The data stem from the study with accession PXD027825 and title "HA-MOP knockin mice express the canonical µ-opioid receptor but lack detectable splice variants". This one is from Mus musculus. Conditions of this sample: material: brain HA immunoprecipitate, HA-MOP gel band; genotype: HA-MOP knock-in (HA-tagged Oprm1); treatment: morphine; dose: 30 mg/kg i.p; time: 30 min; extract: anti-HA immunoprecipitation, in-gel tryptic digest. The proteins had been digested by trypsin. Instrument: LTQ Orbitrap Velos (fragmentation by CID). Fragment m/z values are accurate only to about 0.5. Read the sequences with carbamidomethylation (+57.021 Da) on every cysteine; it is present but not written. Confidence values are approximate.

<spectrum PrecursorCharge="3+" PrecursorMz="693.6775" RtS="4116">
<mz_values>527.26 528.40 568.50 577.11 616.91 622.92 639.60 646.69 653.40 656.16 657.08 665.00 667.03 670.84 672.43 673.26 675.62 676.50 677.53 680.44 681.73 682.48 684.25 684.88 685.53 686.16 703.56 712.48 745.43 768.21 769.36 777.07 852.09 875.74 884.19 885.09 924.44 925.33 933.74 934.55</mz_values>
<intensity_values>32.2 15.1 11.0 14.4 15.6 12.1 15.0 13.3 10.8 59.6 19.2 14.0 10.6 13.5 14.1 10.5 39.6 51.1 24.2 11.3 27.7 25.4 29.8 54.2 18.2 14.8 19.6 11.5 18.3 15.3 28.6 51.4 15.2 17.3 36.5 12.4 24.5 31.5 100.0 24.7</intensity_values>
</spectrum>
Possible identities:
1. NVVGQHLQEM(ox)GTIEPPDAK, probability 0.90
PTMs: oxidation on M10
Formula: C88H143N25O31S
Precursor error: +0.2 ppm
Bonds covered: 5 of 18
From protein: SUN domain-containing protein 1 (Sun1, Q9D666)
Protein positions: 538-556
Observed mass: 2078.011 Da
Explained peaks:
y5: 527.26
y7: 769.36
y16^2: 884.19
y17^2: 933.74
b13^2: 712.48
b14^2: 777.07
y6 or b12^2: 656.16
y5 isotope: 528.40